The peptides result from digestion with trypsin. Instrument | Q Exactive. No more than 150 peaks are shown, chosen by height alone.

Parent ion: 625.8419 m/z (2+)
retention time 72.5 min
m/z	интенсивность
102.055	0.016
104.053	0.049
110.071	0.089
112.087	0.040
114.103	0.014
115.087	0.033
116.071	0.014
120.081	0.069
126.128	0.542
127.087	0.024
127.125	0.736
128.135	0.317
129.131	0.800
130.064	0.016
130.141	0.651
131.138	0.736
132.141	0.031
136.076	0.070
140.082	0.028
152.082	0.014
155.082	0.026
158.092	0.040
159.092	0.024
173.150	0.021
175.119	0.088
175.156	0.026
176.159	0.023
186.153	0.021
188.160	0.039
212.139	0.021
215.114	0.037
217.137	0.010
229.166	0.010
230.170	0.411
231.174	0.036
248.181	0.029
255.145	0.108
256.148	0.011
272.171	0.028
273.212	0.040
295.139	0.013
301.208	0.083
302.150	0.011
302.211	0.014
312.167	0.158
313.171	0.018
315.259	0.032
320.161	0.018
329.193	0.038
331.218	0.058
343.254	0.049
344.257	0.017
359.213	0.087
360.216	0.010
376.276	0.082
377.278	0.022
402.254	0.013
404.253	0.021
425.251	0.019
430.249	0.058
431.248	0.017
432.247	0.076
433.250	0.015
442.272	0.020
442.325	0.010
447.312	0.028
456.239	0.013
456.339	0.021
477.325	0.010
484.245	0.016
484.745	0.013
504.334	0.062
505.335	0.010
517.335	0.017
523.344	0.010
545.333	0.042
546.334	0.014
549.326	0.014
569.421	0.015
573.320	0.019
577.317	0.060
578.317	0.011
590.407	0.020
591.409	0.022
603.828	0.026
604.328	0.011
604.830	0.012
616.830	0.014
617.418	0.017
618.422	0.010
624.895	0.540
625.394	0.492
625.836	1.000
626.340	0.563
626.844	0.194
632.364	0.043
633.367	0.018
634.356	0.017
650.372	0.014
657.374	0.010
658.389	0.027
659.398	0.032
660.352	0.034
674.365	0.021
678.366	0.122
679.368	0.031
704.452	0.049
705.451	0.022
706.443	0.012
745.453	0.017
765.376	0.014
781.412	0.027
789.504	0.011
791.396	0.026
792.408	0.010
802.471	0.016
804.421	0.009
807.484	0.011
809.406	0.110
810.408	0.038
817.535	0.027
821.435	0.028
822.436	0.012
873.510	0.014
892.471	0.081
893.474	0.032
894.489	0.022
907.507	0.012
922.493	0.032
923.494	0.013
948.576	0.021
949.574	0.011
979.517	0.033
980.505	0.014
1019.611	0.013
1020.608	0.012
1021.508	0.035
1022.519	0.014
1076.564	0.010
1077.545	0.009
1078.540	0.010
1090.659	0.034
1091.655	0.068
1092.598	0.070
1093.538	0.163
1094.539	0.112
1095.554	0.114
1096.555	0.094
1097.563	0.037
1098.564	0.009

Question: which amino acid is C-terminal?
R = arginine.

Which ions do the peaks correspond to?
- 102.055: E immonium
- 104.053: M immonium
- 112.087: R-NH3 immonium
- 120.081: F immonium
- 126.128: tag reporter
- 127.125: tag reporter
- 128.135: tag reporter
- 129.131: tag reporter
- 130.141: tag reporter
- 131.138: tag reporter
- 132.141: tag reporter M+1
- 158.092: y_1-NH3
- 175.119: y_1
- 230.170: intact tag
- 231.174: intact tag M+1
- 255.145: y_2-NH3
- 256.148: y_2-NH3 M+1
- 272.171: y_2
- 302.150: int. AFT-H2O
- 312.167: y_3-NH3
- 313.171: y_3-NH3 M+1
- 320.161: int. AFT
- 329.193: y_3
- 331.218: a_1
- 359.213: b_1
- 360.216: b_1 M+1
- 402.254: a_2
- 425.251: y_4-NH3
- 430.249: b_2
- 442.272: y_4
- 549.326: a_3
- 573.320: y_5
- 577.317: b_3
- 578.317: b_3 M+1
- 616.830: prec-H2O^2
- 650.372: a_4
- 660.352: b_4-H2O
- 674.365: y_6
- 678.366: b_4
- 679.368: b_4 M+1
- 781.412: a_5
- 791.396: b_5-H2O
- 809.406: b_5
- 810.408: b_5 M+1
- 821.435: y_7
- 822.436: y_7 M+1
- 892.471: y_8
- 893.474: y_8 M+1
- 894.489: a_6
- 922.493: b_6
- 923.494: b_6 M+1
- 979.517: b_7
- 1076.564: b_8

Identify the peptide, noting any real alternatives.
  [TMT6plex]-EAFTMIGPR: 0.99

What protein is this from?
Complement factor H (CFH, Q28085), residues 720 to 728; it is shared, with other genes numbering 1.

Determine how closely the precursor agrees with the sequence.
That is an error of +0.1 ppm, since the calculated m/z is 625.8419.

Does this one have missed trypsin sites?
None were missed.

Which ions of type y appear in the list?
y1, y2, y3, y4, y5, y6, y7 and y8.